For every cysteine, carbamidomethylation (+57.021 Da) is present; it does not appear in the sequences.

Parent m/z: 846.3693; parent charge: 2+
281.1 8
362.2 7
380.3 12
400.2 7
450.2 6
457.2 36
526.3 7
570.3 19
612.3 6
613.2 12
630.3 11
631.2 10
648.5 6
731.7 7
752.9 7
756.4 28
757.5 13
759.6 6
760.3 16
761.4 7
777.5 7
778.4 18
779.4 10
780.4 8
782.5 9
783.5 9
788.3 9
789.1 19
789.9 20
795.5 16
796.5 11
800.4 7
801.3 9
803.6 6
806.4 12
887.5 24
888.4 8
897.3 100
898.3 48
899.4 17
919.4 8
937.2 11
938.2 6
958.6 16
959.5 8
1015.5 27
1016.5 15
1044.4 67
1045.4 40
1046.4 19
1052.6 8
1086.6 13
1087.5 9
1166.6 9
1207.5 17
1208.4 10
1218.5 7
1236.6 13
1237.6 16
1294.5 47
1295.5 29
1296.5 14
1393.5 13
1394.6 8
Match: NPSVSYFPNCGMYR
Estimated probability: 99%
Modified residues: only the fixed ones; Theoretical neutral mass: 1690.7232 Da; Matched intensity: 46%; Backbone bonds with an ion: 7 of 13; Protein: Endoplasmic reticulum oxidoreductin (TCDM_03896, V5BI75); Location: 257-270; Measured neutral mass: 1690.724 Da
Explained peaks: 526.3 y4, 800.4 y6, 897.3 y7, 1044.4 y8, 1207.5 y9, 1294.5 y10, 1393.5 y11, 1166.6 b10, 281.1 b3-H2O, 380.3 b4-H2O, 630.3 b6-H2O, 777.5 b7-H2O, 457.2 a5, 898.3 y7+i, 1045.4 y8+i, 1208.4 y9+i, 1295.5 y10+i, 1394.6 y11+i

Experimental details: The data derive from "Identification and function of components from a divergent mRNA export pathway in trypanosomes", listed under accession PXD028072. The sample is from Trypanosoma cruzi Dm28c. Affinity-purified proteins were run into 4–12% NuPAGE gel, silver-stained, excised and digested in-gel with trypsin; peptides were analysed by nano LC-MS/MS on C18 with an Orbitrap (data-dependent CID). The sample: strain: Dm28c; genotype: wild type. The peptides result from digestion with trypsin. Instrument | LTQ Orbitrap XL ETD. Expect fragment mass errors of up to 0.5 m/z.